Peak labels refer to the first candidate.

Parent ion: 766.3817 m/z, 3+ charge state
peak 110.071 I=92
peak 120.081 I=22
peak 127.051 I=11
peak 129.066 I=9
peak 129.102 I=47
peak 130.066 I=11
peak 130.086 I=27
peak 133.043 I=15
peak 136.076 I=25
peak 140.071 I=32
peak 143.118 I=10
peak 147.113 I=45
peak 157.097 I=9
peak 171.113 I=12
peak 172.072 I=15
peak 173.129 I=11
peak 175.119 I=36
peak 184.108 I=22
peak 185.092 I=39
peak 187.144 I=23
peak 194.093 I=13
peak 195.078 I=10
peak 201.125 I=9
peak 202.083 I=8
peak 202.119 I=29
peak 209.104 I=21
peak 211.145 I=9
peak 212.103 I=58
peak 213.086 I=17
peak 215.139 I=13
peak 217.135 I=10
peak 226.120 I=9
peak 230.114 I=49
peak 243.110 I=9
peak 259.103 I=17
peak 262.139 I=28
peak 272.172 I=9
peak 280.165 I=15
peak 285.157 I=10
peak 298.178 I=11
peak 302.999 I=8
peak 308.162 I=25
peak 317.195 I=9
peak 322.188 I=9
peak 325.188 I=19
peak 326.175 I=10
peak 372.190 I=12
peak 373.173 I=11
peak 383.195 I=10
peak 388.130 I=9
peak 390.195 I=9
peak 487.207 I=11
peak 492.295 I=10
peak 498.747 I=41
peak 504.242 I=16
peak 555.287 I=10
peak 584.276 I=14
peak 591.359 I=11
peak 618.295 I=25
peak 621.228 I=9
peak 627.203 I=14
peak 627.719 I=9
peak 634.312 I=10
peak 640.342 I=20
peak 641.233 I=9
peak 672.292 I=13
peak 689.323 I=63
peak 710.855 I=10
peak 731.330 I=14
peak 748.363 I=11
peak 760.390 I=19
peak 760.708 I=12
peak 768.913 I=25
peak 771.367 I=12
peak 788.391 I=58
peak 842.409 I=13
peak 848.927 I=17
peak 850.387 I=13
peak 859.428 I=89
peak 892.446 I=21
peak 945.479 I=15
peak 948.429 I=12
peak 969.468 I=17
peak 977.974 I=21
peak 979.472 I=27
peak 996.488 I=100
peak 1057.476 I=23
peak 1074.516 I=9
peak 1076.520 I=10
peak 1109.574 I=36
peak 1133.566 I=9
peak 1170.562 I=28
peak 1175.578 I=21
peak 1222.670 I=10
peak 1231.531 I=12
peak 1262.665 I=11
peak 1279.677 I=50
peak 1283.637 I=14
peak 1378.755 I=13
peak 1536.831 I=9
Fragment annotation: 147.11 [y1]; 262.14 [y2]; 390.20 [y3]; 504.24 [y4]; 689.32 [y6]; 788.39 [y7]; 859.43 [y8]; 996.49 [y9]; 498.75 [y9^2]; 1109.57 [y10]; 555.29 [y10^2]; 1279.68 [y12]; 640.34 [y12^2]; 1378.76 [y13]; 768.91 [y15^2]; 848.93 [y16^2]; 892.45 [y17^2]; 977.97 [y19^2]; 230.11 [b2]; 129.10 [y1-18]; 130.09 [y1-17]; 372.19 [y3-18]; 373.17 [y3-17]; 672.29 [y6-17]; 771.37 [y7-17]; 842.41 [y8-17]; 969.47 [y19-17^2]; 1076.52 [y21-17^2]; 212.10 [b2-18]; 213.09 [b2-17]; 325.19 [b3-18]; 326.18 [b3-17]; 383.20 [b4-17]; 1057.48 [b11-18]; 1170.56 [b12-18]; 1283.64 [b13-18]; 710.86 [b14-18^2]; 945.48 [b19-18^2]; 202.12 [a2]; 760.71 [prec-17^3]; 143.12 [internal IG-28]; 157.10 [internal VG]; 171.11 [internal IG]; 172.07 [internal GN]; 173.13 [internal TV-28]; 187.14 [internal TI-28]; 201.13 [internal TV]; 202.08 [internal NS]; 209.10 [internal HA]; 215.14 [internal TI]; 243.11 [internal NQ]; 259.10 [internal GNS]; 285.16 [internal IGN]; 322.19 [internal IHA]; 110.07 [imm H]; 133.04 [imm C(cam)]
Plausible peptides:
1. QTIGNSC(+57.02)GTVGLIHAVANNQDK [99%]
Molecular formula: C94H157N31O34S | Theoretical neutral mass: 2296.1230 Da | From protein: Ubiquitin carboxyl-terminal hydrolase (UCHL1, A0A5F9CHL4) | Residues: 80-101 | Species: Oryctolagus cuniculus | Neutral mass: 2296.123 Da | Residues the ladder does not order: Q1-T2, G4-N5, G8-T9, G11-L12, A17-N18

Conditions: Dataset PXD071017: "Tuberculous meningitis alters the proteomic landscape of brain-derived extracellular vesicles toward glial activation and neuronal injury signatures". Species: Oryctolagus cuniculus. Sample conditions: material: brain-derived extracellular vesicles. The sample was digested using trypsin. MS used: Orbitrap Exploris 240.